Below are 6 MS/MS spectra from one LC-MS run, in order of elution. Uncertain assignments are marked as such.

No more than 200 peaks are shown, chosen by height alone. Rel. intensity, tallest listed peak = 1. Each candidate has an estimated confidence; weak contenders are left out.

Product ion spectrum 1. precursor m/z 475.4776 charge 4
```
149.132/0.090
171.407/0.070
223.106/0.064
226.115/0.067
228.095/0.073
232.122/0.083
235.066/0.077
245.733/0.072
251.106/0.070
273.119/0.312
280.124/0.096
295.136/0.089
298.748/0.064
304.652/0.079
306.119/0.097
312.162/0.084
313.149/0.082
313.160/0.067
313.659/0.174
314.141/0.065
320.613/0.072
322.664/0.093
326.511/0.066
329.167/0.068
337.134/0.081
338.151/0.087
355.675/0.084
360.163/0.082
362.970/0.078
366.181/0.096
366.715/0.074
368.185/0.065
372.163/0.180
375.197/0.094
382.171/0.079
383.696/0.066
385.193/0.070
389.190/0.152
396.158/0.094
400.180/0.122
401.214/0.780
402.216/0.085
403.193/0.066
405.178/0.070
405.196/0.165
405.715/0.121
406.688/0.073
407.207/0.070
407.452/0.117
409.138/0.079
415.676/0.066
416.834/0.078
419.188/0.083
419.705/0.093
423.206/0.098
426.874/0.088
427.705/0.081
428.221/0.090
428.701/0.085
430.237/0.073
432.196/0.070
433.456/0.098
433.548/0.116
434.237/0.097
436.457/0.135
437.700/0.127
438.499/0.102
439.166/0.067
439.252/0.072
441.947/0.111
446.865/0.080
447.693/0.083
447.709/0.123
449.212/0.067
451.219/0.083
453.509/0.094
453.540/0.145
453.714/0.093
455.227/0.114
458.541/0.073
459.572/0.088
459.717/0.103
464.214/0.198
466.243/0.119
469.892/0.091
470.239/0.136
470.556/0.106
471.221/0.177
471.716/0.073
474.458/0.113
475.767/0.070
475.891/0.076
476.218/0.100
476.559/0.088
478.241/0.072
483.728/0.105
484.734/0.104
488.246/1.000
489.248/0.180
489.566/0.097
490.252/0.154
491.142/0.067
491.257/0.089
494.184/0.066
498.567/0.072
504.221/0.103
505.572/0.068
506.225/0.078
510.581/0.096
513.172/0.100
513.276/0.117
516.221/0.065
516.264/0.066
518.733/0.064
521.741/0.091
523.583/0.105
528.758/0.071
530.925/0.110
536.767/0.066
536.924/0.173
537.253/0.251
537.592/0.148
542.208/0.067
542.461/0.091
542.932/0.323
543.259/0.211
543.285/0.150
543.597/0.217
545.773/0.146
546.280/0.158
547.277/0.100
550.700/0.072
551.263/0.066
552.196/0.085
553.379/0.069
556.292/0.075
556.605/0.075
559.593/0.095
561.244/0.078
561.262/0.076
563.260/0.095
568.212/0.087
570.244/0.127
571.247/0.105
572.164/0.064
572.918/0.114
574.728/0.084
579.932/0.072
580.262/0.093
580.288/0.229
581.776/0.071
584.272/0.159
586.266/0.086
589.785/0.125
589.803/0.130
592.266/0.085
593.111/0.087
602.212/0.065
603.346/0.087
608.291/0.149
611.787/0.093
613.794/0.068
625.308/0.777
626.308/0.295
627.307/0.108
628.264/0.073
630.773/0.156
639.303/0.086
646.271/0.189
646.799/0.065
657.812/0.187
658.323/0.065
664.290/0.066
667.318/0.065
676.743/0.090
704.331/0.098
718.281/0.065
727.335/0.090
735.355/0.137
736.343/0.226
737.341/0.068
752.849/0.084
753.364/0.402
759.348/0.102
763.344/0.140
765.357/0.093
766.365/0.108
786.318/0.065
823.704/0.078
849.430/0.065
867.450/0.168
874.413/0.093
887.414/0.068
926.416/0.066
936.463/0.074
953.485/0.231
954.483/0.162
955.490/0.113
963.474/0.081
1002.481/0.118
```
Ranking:
1. [Carbamidomethyl]-NTPSQHSHSIQHSPER 0.65
Assigned peaks: y3 +PER (401.214), y4 +S (488.246), y5 +H (625.308), y5^2+ (313.160), y6 +Q (753.364), y8 +SI (953.485), y9^2+ +H (545.773), y11^2+ +HS (657.812), y13^2+ +SQ (765.357), y13^3+ (510.581), y14^3+ +P (542.932), y14^4+ (407.452), b2 +[Carbamidomethyl]-NT (273.119), b7^2+ (405.178), b12^3+ (471.221), y4-H2O (470.239), y5-NH3 (608.291), y6-H2O (735.355), y6-NH3 (736.343), y6-H2O^2+ (368.185), y7-NH3 (849.430), y8-NH3 (936.463), y9-H2O^2+ (536.767), y9-NH3^2+ (537.253), y10-H2O^2+ (580.288), int(PSQ) (313.149), int(HSIQ) (466.243), y3 isotope (402.216), y4 isotope (489.248), y9^2+ isotope (546.280), y5 isotope (626.308), y5 2nd isotope (627.307), y6-NH3 isotope (737.341), y8 isotope (954.483), y8 2nd isotope (955.490)

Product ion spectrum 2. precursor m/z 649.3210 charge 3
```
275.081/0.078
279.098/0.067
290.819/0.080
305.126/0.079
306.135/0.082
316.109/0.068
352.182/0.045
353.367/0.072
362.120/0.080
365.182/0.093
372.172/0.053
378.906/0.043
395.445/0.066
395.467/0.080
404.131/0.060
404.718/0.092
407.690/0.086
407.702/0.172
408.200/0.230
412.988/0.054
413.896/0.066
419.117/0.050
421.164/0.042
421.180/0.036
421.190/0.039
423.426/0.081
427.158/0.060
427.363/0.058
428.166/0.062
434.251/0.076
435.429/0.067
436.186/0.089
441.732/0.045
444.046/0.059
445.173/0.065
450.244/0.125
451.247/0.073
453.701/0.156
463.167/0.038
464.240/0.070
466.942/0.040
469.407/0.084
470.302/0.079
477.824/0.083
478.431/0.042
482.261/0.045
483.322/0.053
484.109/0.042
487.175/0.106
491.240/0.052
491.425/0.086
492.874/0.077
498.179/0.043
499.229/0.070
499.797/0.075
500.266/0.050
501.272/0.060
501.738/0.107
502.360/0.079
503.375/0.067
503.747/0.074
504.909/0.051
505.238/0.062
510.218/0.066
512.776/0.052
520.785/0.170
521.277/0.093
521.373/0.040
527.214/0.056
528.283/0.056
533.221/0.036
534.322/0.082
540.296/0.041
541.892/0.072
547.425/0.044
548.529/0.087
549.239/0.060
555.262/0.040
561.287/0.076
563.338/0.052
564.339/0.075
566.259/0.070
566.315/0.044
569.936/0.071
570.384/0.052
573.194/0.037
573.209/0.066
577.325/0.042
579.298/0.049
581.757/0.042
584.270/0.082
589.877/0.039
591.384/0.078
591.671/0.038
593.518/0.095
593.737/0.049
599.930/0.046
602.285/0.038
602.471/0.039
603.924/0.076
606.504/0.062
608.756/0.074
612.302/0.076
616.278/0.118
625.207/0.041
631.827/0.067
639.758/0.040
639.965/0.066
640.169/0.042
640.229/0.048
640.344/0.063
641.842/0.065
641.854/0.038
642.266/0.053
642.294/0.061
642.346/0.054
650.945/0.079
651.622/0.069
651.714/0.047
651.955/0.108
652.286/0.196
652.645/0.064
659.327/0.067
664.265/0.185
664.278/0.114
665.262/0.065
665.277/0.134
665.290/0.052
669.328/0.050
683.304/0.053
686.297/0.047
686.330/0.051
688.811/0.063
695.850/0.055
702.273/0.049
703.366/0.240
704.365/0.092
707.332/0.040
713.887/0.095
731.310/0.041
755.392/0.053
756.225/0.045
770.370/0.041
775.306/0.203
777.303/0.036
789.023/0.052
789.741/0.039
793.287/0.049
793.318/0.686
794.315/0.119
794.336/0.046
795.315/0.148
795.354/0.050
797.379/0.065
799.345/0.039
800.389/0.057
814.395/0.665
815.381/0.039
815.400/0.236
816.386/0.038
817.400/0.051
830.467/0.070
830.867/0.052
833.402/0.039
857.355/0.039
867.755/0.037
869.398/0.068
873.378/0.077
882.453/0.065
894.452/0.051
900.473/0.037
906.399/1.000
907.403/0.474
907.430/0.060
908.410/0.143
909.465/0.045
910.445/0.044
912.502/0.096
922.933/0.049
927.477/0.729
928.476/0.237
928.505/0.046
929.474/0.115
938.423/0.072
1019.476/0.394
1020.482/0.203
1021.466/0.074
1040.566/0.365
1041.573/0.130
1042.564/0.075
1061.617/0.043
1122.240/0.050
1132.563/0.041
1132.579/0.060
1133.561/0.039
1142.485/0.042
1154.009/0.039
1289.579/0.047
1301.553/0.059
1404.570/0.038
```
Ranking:
1. KLEEE[Carbamidomethyl]QIILEDQNC[Carbamidomethyl]K 0.10
2. KLEE[Carbamidomethyl]EQIILEDQNC[Carbamidomethyl]K 0.10
3. KLE[Carbamidomethyl]EEQIILEDQNC[Carbamidomethyl]K 0.10
Assigned peaks (first sequence): y3 +NC[Carbamidomethyl]K (421.190), y4 +Q (549.239), y5 +D (664.278), y6 +E (793.318), y7 +L (906.399), y7^2+ (453.701), y8 +I (1019.476), y9 +I (1132.579), b4 (500.266), b5 +E[Carbamidomethyl] (686.330), b6 +Q (814.395), b6^2+ (407.702), b7 +I (927.477), b7^2+ (464.240), b8 +I (1040.566), b8^2+ (520.785), b9^2+ +L (577.325), b10^2+ +E (641.842), y6-H2O (775.306), y8-NH3^2+ (501.738), b4-H2O (482.261), b6-NH3 (797.379), b7-H2O (909.465), b7-NH3 (910.445), int(NC[Carbamidomethyl]) (275.081), int(EDQN) (487.175), y6 isotope (794.315), b6 isotope (815.400), y7 isotope (907.403), y7 2nd isotope (908.410), b7 isotope (928.476), b7 2nd isotope (929.474), y8 isotope (1020.482), b8 isotope (1041.573)

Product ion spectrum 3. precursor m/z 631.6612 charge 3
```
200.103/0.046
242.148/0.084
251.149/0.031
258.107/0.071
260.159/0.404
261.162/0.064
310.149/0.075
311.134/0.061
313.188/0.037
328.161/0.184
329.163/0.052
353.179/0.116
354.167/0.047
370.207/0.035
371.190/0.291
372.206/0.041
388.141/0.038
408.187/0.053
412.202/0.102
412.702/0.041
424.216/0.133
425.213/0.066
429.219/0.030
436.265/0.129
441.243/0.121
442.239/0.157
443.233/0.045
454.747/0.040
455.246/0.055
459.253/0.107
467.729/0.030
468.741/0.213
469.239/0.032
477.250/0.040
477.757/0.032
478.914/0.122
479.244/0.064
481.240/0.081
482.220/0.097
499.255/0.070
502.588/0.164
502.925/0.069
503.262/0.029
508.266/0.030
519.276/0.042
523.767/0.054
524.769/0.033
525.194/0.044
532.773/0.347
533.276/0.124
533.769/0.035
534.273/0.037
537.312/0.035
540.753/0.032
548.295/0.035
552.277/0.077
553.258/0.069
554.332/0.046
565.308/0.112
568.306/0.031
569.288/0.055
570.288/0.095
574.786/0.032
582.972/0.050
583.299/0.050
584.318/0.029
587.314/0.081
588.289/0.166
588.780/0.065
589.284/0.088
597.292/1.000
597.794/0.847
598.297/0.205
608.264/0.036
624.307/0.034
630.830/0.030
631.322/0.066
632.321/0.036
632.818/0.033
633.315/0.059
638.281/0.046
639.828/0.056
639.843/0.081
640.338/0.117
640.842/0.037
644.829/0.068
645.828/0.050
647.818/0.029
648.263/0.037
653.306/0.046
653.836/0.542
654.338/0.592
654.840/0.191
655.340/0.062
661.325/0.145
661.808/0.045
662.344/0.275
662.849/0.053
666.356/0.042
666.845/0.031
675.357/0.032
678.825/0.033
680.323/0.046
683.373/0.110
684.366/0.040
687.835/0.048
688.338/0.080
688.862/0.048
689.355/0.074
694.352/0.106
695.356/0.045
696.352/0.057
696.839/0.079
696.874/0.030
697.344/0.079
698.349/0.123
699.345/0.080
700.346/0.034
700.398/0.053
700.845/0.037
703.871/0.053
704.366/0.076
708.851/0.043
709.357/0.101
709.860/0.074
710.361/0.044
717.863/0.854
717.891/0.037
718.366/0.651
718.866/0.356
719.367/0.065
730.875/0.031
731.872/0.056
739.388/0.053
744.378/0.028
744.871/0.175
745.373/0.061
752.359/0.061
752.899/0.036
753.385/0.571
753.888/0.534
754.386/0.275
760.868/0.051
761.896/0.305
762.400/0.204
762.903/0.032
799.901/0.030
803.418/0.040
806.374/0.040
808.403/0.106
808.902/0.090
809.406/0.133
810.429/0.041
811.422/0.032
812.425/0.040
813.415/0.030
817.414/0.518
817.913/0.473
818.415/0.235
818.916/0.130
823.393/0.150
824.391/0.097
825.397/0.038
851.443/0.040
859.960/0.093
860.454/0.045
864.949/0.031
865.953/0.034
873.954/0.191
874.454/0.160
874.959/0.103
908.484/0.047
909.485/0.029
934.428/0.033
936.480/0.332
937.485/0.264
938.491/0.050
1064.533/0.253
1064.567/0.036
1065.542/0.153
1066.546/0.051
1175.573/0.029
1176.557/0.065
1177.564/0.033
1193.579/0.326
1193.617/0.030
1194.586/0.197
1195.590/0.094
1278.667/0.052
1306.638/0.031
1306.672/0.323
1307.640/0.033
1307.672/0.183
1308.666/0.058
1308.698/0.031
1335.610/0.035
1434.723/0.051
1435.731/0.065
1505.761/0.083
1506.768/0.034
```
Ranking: unidentified

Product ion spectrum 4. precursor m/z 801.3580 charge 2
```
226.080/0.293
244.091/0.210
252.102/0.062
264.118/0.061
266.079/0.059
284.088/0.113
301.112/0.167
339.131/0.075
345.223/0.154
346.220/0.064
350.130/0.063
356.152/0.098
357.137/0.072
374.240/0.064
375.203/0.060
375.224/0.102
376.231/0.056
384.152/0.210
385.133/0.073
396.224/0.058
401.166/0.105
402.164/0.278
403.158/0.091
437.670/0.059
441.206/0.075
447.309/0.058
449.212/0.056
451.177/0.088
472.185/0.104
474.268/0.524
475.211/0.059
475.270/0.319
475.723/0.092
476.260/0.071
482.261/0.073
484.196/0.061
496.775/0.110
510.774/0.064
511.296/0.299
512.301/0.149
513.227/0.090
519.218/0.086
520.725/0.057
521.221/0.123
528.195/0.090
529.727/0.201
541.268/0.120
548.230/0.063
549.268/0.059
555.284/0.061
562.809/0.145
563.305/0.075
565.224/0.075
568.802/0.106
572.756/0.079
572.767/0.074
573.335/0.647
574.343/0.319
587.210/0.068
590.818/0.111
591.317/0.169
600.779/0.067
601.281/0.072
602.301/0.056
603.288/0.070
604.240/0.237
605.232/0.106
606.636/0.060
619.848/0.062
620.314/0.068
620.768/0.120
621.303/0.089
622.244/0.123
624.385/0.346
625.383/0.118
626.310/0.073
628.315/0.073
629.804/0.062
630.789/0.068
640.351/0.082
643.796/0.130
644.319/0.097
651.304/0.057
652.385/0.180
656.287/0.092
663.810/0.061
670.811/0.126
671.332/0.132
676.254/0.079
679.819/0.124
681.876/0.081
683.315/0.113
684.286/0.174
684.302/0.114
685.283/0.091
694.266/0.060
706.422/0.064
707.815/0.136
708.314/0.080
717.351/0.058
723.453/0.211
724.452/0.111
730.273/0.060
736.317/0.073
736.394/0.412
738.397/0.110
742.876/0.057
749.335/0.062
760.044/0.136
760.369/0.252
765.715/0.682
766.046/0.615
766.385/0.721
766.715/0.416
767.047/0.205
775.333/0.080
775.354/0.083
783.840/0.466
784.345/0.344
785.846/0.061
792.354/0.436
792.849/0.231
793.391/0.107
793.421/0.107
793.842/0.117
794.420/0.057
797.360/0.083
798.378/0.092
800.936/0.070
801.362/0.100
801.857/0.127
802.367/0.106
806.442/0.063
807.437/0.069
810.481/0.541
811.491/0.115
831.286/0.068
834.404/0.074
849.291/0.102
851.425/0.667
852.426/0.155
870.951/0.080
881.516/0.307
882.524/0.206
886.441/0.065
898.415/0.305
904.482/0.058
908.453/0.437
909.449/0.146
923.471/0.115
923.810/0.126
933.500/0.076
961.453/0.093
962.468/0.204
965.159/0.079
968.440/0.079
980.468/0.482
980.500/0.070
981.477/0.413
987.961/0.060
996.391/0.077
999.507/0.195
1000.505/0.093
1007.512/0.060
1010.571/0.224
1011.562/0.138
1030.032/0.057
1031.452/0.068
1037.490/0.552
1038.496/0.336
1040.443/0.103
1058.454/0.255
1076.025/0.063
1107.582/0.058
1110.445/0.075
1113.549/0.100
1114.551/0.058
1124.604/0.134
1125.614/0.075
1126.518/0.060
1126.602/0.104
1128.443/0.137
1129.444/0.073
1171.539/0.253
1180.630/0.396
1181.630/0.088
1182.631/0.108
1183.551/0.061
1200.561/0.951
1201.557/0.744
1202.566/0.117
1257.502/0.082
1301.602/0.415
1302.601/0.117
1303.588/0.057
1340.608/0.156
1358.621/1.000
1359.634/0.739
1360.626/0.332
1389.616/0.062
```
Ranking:
1. DQGTYED[Carbamidomethyl]YVEGLR 0.15
2. DQGTYE[Carbamidomethyl]DYVEGLR 0.10
Assigned peaks (first sequence): y3 +GLR (345.223), y4 +E (474.268), y5 +V (573.335), y6 +Y (736.394), y7 +D[Carbamidomethyl] (908.453), y8 +E (1037.490), y9 +Y (1200.561), y9^2+ (600.779), y10 +T (1301.602), y10^2+ (651.304), y11 +G (1358.621), y11^2+ (679.819), b2 +DQ (244.091), b3 +G (301.112), b4 +T (402.164), b5 +Y (565.224), b6 +E (694.266), b9 +D[Carbamidomethyl]YV (1128.443), b10 +E (1257.502), y11-H2O (1340.608), y11-H2O^2+ (670.811), b2-H2O (226.080), b3-NH3 (284.088), b4-H2O (384.152), b4-NH3 (385.133), b6-H2O (676.254), b7-NH3 (849.291), b9-H2O (1110.445), precursor-H2O^2+ (792.354), precursor^2+ (801.362), y4 isotope (475.270), y5 isotope (574.343), y9^2+ isotope (601.281), precursor-H2O^2+ isotope (792.849), precursor^2+ isotope (801.857), y7 isotope (909.449), y8 isotope (1038.496), b9 isotope (1129.444), y9 isotope (1201.557), y9 2nd isotope (1202.566), y10 isotope (1302.601), y11 isotope (1359.634), y11 2nd isotope (1360.626)

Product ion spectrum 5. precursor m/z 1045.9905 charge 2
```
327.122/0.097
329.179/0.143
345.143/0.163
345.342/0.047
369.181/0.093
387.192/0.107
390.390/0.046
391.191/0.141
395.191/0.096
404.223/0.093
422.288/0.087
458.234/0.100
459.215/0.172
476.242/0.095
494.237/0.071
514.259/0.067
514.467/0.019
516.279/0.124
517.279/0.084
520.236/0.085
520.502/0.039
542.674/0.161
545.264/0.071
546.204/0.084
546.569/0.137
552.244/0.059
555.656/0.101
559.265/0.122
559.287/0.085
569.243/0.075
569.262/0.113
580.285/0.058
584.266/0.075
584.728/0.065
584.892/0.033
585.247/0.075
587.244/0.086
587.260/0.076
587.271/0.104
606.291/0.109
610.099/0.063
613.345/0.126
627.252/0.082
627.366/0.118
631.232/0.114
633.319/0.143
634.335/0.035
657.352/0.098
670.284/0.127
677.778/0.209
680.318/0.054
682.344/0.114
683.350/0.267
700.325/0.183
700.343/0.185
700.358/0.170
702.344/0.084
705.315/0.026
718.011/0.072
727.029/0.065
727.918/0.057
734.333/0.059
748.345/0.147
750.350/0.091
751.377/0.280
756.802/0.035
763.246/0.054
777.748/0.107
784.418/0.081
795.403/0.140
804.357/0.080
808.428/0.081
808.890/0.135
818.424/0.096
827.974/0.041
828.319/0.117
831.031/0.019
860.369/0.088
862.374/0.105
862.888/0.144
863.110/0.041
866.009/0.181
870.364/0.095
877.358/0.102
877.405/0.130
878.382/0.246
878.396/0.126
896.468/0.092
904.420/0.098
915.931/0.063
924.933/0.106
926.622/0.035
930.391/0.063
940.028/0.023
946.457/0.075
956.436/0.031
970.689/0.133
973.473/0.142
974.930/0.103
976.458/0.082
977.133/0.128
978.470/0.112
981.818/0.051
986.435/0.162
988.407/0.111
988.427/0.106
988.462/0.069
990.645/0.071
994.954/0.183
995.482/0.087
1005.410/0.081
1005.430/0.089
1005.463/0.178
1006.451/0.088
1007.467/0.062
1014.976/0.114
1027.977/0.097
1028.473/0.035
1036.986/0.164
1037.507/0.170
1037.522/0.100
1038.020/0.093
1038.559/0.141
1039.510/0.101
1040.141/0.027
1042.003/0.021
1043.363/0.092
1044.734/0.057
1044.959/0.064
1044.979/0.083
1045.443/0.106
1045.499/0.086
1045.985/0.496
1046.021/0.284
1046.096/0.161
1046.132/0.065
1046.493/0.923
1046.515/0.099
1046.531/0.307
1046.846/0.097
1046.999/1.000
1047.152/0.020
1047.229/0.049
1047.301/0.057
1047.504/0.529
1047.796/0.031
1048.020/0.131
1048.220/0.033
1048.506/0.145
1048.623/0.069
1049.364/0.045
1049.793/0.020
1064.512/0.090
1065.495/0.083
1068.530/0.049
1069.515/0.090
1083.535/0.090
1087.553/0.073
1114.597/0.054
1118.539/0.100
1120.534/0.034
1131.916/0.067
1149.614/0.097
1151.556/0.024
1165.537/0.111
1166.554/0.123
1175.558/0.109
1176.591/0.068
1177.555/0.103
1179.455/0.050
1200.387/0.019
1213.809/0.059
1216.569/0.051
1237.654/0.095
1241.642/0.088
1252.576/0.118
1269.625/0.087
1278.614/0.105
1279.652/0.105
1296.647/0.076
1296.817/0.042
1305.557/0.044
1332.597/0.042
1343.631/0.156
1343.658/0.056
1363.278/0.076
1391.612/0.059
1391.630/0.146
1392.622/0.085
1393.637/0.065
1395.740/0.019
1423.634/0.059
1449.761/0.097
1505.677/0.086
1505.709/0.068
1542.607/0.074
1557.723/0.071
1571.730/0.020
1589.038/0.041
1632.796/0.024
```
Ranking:
1. ELESQISE[Carbamidomethyl]LQEDLESER 0.70
Assigned peaks: y3 +SER (391.191), y4 +E (520.236), y5 +L (633.319), y6 +D (748.345), y7 +E (877.405), y8 +Q (1005.463), y9 +L (1118.539), y11 +SE[Carbamidomethyl] (1391.630), y13 +QI (1632.796), y15^2+ +ES (924.933), b4 (459.215), b5 +Q (587.271), b6 +I (700.358), b8 +SE[Carbamidomethyl] (973.473), b11 +LQE (1343.631), b13 +DL (1571.730), y7-NH3 (860.369), y8-NH3 (988.427), y15-H2O^2+ (915.931), b5-H2O (569.262), b6-H2O (682.344), b8-NH3 (956.436), b9-H2O (1068.530), b9-NH3 (1069.515), precursor-H2O^2+ (1036.986), int(ESQ) (345.143), int(ISE[Carbamidomethyl]-H2O) (369.181), int(ISE[Carbamidomethyl]) (387.192), y11 isotope (1392.622), y11 2nd isotope (1393.637)

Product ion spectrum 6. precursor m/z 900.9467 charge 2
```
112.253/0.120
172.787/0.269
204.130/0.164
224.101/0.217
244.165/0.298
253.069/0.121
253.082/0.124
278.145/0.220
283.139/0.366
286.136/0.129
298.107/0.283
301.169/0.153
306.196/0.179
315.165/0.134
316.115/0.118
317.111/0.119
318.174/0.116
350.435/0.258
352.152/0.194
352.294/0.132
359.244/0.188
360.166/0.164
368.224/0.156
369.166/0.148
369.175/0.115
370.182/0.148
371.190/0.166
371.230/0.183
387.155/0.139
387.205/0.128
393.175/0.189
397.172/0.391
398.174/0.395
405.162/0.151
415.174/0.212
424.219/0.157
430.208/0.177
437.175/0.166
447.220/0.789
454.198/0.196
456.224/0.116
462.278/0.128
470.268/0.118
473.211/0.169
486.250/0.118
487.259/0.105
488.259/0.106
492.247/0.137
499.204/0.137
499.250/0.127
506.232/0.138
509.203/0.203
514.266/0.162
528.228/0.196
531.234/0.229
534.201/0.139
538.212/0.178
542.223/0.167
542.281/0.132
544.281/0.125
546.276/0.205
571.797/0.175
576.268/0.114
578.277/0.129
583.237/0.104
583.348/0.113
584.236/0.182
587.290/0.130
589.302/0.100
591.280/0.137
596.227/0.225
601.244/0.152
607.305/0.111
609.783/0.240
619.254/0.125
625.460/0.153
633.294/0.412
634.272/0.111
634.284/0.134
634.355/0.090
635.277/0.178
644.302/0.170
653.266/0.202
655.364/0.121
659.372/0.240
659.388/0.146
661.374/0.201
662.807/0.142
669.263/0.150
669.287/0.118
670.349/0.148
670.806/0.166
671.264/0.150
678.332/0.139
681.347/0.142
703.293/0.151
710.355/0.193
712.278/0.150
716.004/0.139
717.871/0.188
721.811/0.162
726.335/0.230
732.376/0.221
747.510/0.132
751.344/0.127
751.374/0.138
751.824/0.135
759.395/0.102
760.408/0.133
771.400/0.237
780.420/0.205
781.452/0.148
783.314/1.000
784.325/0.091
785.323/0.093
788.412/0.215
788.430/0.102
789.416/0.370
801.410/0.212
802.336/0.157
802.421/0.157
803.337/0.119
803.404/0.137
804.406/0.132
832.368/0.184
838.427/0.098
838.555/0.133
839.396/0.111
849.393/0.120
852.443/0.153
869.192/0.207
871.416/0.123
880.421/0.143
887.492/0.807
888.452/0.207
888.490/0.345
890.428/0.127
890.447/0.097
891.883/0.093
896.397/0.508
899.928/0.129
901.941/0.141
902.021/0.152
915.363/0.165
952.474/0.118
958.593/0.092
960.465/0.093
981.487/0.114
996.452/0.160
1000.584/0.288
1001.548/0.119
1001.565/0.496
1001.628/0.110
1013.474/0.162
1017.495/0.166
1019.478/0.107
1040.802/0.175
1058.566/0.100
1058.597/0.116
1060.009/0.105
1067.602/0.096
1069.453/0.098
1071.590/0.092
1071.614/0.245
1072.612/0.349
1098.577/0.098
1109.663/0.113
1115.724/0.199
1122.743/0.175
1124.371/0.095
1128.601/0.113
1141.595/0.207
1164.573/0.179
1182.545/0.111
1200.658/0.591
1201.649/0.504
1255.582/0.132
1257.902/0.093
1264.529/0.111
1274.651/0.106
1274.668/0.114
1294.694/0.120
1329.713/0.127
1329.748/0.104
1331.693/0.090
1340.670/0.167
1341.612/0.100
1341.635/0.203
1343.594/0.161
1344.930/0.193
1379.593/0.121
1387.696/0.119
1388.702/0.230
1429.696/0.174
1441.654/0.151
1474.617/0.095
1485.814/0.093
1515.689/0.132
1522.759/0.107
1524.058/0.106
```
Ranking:
1. EE[Carbamidomethyl]VGEEAIVELVENGK 0.30
2. E[Carbamidomethyl]EVGEEAIVELVENGK 0.20
3. [Carbamidomethyl]-EEVGEEAIVELVENGK 0.20
Assigned peaks (first sequence): y3 +NGK (318.174), y4 +E (447.220), y6 +LV (659.372), y7 +E (788.412), y8 +V (887.492), y9 +I (1000.584), y10 +A (1071.614), y11 +E (1200.658), y12 +E (1329.713), b2 +EE[Carbamidomethyl] (316.115), b3 +V (415.174), b5 +GE (601.244), b9 (1013.474), b11 +EL (1255.582), y7-NH3 (771.400), b2-H2O (298.107), b3-H2O (397.172), b4-H2O (454.198), b5-H2O (583.237), b6-H2O (712.278), b7-H2O (783.314), b8-H2O (896.397), y8 isotope (888.490)

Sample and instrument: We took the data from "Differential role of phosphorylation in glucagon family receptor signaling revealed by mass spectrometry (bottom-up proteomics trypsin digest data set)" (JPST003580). The sample was sourced from Homo sapiens. The sample: strain: FreeStyle 293-F; material: cells; treatment: vehicle (DMSO); time: 10 min. Proteins were cut into peptides with trypsin.